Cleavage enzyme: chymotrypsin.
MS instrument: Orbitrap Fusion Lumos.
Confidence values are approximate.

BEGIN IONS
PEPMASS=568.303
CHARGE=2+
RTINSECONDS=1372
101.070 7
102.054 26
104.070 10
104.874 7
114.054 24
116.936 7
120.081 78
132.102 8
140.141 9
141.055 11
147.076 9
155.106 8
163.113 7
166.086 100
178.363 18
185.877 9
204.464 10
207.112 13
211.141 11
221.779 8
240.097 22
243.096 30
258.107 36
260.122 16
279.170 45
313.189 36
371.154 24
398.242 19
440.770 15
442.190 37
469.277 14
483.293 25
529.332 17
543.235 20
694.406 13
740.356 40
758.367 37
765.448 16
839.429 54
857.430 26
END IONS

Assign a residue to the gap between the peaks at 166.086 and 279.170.
The gap comes to 113.084. The residue that fits is leucine or isoleucine (L/I), residue mass 113.084.

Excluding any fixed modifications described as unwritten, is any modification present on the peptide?
Yes. Present: acetylation on the N-terminus.

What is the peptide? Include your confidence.
[Acetyl]-AEQATKSVLF
Posterior probability: 0.99

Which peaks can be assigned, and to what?
Imm-Q at 101.070 | Imm-E at 102.054 | b1 at 114.054 | Imm-F at 120.081 | y1 at 166.086 | internal EQ-H2O at 240.097 | b2 at 243.096 | internal EQ at 258.107 | y2 at 279.170 | b3 at 371.154 | b4 at 442.190 | b5 at 543.235 | y6 at 694.406 | b7-H2O at 740.356 | b7 at 758.367 | y7 at 765.448 | b8-H2O at 839.429 | b8 at 857.430

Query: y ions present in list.
y1, y2, y6 and y7.

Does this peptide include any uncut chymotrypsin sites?
The missed-cleavage count is 1, with no cut after L9.

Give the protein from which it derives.
Low molecular weight phosphotyrosine protein phosphatase (ACP1, P24666), residues 2 to 11.

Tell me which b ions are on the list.
b1, b2, b3, b4, b5, b7 and b8.